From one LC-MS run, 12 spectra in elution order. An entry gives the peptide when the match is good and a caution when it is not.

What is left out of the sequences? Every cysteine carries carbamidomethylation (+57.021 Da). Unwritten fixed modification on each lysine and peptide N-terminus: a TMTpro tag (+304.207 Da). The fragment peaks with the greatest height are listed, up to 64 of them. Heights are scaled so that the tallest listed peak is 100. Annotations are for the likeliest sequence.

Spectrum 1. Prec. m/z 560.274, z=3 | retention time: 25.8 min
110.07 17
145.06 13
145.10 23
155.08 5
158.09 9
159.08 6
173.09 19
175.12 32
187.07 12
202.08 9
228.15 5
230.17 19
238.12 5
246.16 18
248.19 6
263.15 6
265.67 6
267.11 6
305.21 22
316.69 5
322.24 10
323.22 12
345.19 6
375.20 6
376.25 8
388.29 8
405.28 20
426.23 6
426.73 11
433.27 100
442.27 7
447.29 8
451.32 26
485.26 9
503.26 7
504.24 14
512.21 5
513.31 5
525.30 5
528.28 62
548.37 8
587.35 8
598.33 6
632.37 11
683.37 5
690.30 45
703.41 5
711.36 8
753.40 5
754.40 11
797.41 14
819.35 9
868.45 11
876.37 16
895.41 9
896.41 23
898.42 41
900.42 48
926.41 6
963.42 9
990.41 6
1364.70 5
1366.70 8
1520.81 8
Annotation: 175.12 is y1, 246.16 is y2, 375.20 is y3, 504.24 is y4, 690.30 is y6, 819.35 is y7, 876.37 is y8, 990.41 is y9, 433.27 is b1, 587.35 is b3, 158.09 is y1-NH3, 405.28 is a1, 305.21 is whole tag
Peptide candidates: {"QPGTNGEGEEEAR isolated at M+1": "secure, 99%"}
Chemical formula: C61[13C]7H109N19[15N]2O28
Theoretical neutral mass: 1676.7926 Da
Intensity explained: 34%
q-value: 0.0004
Observed mass: 1677.800 Da (M+1 peak)

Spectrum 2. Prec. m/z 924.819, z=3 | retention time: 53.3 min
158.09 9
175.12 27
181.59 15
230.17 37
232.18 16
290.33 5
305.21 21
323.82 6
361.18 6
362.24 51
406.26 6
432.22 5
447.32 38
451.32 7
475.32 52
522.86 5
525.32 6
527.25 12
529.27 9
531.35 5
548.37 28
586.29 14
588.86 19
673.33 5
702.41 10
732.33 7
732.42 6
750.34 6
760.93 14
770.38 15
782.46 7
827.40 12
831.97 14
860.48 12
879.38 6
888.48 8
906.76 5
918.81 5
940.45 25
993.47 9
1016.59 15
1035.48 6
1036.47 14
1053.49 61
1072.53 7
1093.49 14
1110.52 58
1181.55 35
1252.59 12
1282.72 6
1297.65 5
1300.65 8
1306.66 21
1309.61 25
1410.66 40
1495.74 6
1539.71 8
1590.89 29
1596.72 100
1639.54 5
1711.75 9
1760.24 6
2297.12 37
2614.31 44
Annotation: 175.12 is y1, 361.18 is y3, 432.22 is y4, 529.27 is y5, 586.29 is y6, 673.33 is y7, 770.38 is y8, 827.40 is y9, 940.45 is y10, 1053.49 is y11, 527.25 is y11²⁺, 1110.52 is y12, 1181.55 is y13, 1252.59 is y14, 1309.61 is y15, 1410.66 is y16, 1539.71 is y17, 1596.72 is y18, 1711.75 is y19, 1072.53 is y20²⁺, 362.24 is b1, 475.32 is b2, 531.35 is b5²⁺, 588.86 is b6²⁺, 732.42 is b9²⁺, 760.93 is b10²⁺, 831.97 is b12²⁺, 860.48 is b13²⁺, 158.09 is y1-NH3, 1035.48 is y11-H2O, 1036.47 is y11-NH3, 1093.49 is y12-NH3, 447.32 is a2, 918.81 is precursor-H2O³⁺, 702.41 is PGKD internal, 888.48 is PGKDGE internal, 305.21 is whole tag
Peptide candidates: {"GLPGKDGETGAAGP[Oxidation]P[Oxidation]GPSGPAGER": "probable, 90%"}
Chemical formula: C105[13C]14H192N30[15N]4O41
Theoretical neutral mass: 2771.4335 Da
Intensity explained: 69%
Observed mass: 2771.435 Da

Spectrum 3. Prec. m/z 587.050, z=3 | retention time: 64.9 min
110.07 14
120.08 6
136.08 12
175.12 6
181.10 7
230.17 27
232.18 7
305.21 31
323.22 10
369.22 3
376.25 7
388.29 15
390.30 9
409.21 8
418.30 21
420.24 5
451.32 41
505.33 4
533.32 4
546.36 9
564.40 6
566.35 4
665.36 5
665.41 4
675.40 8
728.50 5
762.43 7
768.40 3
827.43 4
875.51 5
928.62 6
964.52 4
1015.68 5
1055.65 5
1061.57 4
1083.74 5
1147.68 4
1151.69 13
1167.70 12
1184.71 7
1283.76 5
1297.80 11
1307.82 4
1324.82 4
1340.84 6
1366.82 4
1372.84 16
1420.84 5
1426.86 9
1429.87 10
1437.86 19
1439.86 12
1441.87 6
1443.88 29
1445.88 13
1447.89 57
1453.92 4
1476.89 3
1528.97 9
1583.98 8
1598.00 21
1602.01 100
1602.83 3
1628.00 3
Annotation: 451.32 is y1, 1083.74 is y4, 1340.84 is y6, 418.30 is b1, 546.36 is b2, 675.40 is b3, 762.43 is b4, 875.51 is b5, 1307.82 is b6, 390.30 is a1, 305.21 is whole tag
Peptide candidates: {"LQESLKK isolated at M+1": "secure, 98%"}
Chemical formula: C61[13C]21H143N13[15N]6O21
Theoretical neutral mass: 1757.1233 Da
Intensity explained: 20%
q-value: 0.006
Observed mass: 1758.128 Da (M+1 peak)

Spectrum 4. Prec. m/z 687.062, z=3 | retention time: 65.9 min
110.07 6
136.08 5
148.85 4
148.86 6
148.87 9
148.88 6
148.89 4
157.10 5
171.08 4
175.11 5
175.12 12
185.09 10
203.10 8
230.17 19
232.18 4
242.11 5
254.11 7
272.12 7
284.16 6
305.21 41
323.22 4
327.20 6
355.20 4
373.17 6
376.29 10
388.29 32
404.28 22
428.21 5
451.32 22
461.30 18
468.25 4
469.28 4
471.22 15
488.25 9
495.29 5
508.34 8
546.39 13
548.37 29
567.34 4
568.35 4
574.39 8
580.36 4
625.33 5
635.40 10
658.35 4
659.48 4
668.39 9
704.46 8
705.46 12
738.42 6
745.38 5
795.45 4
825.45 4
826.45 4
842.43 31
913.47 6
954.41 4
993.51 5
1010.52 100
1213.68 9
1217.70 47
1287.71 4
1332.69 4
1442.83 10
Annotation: 451.32 is y1, 508.34 is y2, 704.46 is y4, 136.08 is imm. Y, 305.21 is whole tag, 705.46 is y4 13C
Peptide candidates: {"DGVCVRVYTPVGK isolated at M+1": "outside chance, 35%"}
Observed mass: 2058.164 Da (M+1 peak)

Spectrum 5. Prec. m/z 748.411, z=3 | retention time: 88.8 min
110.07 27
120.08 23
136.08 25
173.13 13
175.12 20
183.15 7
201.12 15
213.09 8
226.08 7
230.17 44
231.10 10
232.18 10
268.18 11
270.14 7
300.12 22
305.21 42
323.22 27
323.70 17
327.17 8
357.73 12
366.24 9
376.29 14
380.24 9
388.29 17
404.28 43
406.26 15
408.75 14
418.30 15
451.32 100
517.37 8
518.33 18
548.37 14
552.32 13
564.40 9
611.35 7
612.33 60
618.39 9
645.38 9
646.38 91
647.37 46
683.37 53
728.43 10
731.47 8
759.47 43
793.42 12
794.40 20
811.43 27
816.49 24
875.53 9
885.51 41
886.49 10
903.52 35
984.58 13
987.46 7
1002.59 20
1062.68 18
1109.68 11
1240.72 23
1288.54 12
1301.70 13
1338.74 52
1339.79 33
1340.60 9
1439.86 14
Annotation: none
Peptide candidates: unassigned
Observed mass: 2242.211 Da

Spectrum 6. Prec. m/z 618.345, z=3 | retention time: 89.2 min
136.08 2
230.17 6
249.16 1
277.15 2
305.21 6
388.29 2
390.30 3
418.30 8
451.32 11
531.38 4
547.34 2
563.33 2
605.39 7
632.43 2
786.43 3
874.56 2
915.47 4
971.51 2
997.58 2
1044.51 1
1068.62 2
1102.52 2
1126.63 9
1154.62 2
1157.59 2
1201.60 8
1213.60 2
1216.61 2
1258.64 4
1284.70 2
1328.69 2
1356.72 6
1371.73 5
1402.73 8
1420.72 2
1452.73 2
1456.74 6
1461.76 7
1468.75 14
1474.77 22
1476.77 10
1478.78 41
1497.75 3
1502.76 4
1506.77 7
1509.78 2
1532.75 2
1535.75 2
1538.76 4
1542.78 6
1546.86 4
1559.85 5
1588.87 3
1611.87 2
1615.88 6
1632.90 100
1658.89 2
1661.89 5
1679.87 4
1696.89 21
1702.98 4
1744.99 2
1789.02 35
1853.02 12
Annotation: 451.32 is y1, 418.30 is b1, 531.38 is b2, 632.43 is b3, 874.56 is b5, 1154.62 is b7, 786.43 is y4-CH4SO, 915.47 is y5-CH4SO, 1044.51 is y6-CH4SO, 1157.59 is y7-CH4SO, 1258.64 is y8-CH4SO, 1371.73 is y9-CH4SO, 390.30 is a1, 1126.63 is a7, 1853.02 is precursor, 305.21 is whole tag
Peptide candidates: {"LITLEEEM[Oxidation]TK with a sodium ion in place of a proton (+21.982 Da) (unlocalised)": "uncertain, 40%"}
Observed mass: 1852.013 Da

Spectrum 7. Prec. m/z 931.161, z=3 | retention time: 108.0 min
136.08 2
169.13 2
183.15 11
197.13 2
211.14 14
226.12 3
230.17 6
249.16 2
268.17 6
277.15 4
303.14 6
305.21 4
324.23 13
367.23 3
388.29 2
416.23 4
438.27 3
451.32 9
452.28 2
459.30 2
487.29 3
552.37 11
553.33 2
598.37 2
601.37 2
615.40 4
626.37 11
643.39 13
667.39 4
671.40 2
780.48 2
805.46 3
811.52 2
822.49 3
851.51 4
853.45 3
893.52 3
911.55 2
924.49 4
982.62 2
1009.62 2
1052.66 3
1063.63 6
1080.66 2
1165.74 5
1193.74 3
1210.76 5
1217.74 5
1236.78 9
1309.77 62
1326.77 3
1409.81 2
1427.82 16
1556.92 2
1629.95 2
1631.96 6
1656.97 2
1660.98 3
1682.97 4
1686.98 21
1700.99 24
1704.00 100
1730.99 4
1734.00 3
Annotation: 451.32 is y1, 671.40 is y3, 452.28 is b1, 553.33 is b2, 853.45 is b4, 924.49 is b5, 136.08 is imm. Y, 305.21 is whole tag
Peptide candidates: {"FTWNAPSPQFIN[Deamidated]GINQGYK": "outside chance, 35%", "FTWNAPSPQFINGIN[Deamidated]QGYK": "outside chance, 5%"}
Observed mass: 2790.461 Da

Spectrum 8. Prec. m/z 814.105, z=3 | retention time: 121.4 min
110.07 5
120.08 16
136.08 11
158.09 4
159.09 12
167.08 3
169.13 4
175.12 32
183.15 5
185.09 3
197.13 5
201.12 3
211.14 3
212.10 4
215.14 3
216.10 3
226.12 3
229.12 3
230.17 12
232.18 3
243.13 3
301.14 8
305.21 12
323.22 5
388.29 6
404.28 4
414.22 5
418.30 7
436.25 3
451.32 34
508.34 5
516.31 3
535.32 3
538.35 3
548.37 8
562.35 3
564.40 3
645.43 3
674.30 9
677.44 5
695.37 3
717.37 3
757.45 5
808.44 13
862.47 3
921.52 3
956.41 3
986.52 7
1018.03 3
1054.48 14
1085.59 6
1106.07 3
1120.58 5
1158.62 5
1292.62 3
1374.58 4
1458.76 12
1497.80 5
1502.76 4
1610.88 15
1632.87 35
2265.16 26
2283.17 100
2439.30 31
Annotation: 175.12 is y1, 717.37 is y5, 1158.62 is y9, 1632.87 is y13, 1018.03 is y17²⁺, 808.44 is b5, 921.52 is b6, 158.09 is y1-NH3, 1292.62 is y10-NH3, 1502.76 is y12-NH3, 159.09 is imm. W, 305.21 is whole tag
Peptide candidates: {"TSTVDLPIESQLLWQLDR plus a sodium ion in place of a proton (+21.982 Da), site not determined": "uncertain, 40%"}
Observed mass: 2439.293 Da

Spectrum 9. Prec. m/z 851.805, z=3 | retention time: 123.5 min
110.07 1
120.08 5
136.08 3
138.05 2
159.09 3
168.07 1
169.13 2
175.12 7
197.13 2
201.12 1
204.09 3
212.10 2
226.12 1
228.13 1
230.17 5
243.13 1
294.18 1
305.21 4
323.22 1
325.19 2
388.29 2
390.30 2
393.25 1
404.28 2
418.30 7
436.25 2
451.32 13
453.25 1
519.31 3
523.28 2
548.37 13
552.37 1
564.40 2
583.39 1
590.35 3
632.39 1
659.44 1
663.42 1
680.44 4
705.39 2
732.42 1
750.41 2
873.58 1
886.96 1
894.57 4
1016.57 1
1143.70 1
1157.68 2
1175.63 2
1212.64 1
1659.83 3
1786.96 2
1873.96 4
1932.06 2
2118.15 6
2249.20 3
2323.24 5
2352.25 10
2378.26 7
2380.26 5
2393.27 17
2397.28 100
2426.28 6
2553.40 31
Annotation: 175.12 is y1, 583.39 is y5, 680.44 is y6, 894.57 is y8, 1932.06 is y18, 2118.15 is y20, 436.25 is b1, 523.28 is b2, 750.41 is b4, 1659.83 is b13, 1873.96 is b15, 663.42 is y6-NH3, 1786.96 is y17-NH3, 2553.40 is precursor, 120.08 is imm. F, 305.21 is whole tag
Peptide candidates: {"MSVQPTVSLGGFEITPPVVLR with a sodium ion in place of a proton (+21.982 Da); the site is not settled": "uncertain, 40%"}
Observed mass: 2552.393 Da

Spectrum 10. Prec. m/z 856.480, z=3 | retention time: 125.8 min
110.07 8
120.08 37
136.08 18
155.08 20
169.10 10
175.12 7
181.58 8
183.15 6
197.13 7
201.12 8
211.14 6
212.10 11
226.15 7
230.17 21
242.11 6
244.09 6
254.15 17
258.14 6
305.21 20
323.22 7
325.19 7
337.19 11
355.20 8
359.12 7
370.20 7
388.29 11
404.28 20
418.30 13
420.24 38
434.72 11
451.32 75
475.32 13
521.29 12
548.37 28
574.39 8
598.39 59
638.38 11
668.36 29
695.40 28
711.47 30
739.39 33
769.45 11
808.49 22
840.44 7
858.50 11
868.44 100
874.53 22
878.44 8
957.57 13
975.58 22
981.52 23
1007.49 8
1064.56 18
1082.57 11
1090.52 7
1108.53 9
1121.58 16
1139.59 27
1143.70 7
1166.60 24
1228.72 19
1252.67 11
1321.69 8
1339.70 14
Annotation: 451.32 is y1, 598.39 is y2, 711.47 is y3, 874.53 is y4, 975.58 is y5, 1228.72 is y8, 420.24 is b1, 521.29 is b2, 668.36 is b3, 739.39 is b4, 868.44 is b5, 981.52 is b6, 1082.57 is b7, 1139.59 is b8, 1252.67 is b9, 1339.70 is b10, 957.57 is y5-H2O, 1064.56 is b7-H2O, 1121.58 is b8-H2O, 1321.69 is b10-H2O, 840.44 is a5, 155.08 is PG internal, 201.12 is LS internal, 242.11 is SPG internal, 254.15 is PGV internal, 258.14 is GLS internal, 355.20 is GLSP internal, 120.08 is imm. F, 136.08 is imm. Y, 305.21 is whole tag
Peptide candidates: {"N[Deamidated]TFAEITGLSPGVTYLFK": "secure, 99%"}
Chemical formula: C108[13C]14H189N21[15N]4O34
Theoretical neutral mass: 2566.4180 Da
Intensity explained: 65%
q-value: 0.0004
Observed mass: 2566.418 Da

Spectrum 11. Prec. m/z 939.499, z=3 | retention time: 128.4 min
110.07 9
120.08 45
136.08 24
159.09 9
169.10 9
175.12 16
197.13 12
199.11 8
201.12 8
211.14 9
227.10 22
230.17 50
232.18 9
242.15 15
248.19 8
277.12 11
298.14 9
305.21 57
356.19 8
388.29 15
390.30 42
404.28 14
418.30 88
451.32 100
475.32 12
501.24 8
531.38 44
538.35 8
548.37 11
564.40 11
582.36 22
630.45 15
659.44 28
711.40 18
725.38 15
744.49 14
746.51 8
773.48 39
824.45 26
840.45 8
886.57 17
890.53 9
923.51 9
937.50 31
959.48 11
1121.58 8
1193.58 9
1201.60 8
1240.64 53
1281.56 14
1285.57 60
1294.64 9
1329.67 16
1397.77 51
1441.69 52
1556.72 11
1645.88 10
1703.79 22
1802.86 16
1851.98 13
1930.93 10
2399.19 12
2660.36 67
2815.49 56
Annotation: 451.32 is y1, 582.36 is y2, 711.40 is y3, 840.45 is y4, 937.50 is y5, 1556.72 is y10, 1703.79 is y11, 1802.86 is y12, 1930.93 is y13, 2399.19 is y17, 418.30 is b1, 531.38 is b2, 659.44 is b3, 773.48 is b4, 886.57 is b5, 1397.77 is b9, 1645.88 is b11, 390.30 is a1, 199.11 is PE-CO internal, 227.10 is PE internal, 242.15 is LQ internal, 356.19 is LQN internal, 120.08 is imm. F, 305.21 is whole tag
Peptide candidates: {"ILQNIQVFDFTFSPEEMK, carrying a sodium ion in place of a proton (+21.982 Da) at an undetermined site": "probable, 90%"}
Observed mass: 2815.475 Da

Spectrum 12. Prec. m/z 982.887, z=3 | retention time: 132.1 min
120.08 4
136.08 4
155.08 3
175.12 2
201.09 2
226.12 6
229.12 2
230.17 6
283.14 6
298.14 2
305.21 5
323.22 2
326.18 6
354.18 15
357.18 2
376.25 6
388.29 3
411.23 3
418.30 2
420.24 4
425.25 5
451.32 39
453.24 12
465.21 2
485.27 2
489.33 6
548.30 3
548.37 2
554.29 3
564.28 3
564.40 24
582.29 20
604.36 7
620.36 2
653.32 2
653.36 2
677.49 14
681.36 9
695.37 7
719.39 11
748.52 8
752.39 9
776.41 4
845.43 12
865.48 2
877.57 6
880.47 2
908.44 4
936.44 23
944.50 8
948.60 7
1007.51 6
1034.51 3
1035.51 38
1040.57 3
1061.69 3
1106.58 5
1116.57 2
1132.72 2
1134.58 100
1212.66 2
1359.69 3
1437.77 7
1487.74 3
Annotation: 451.32 is y1, 564.40 is y2, 677.49 is y3, 748.52 is y4, 877.57 is y5, 948.60 is y6, 1061.69 is y7, 1132.72 is y8, 376.25 is b1, 489.33 is b2, 604.36 is b3, 719.39 is b4, 776.41 is b5, 936.44 is b6, 1035.51 is b7, 1134.58 is b8, 1359.69 is b11, 1487.74 is b13, 1116.57 is b8-H2O, 908.44 is a6, 1007.51 is a7, 1106.58 is a8, 155.08 is PG internal, 201.09 is AE internal, 226.12 is PGA internal, 229.12 is ID internal, 283.14 is PGAG internal, 354.18 is PGAGA internal, 357.18 is GAVE internal, 453.24 is PGAGAV internal, 305.21 is whole tag
Peptide candidates: {"AIDDGCVVPGAGAVEVALAEALIK": "secure, 99%"}
Chemical formula: C118[13C]14H222N28[15N]4O40S
Theoretical neutral mass: 2945.6393 Da
Intensity explained: 72%
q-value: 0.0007
Observed mass: 2945.639 Da

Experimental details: Sample from Mus musculus. Proteolysis: trypsin. Measurements were performed with Orbitrap Fusion Lumos as the instrument.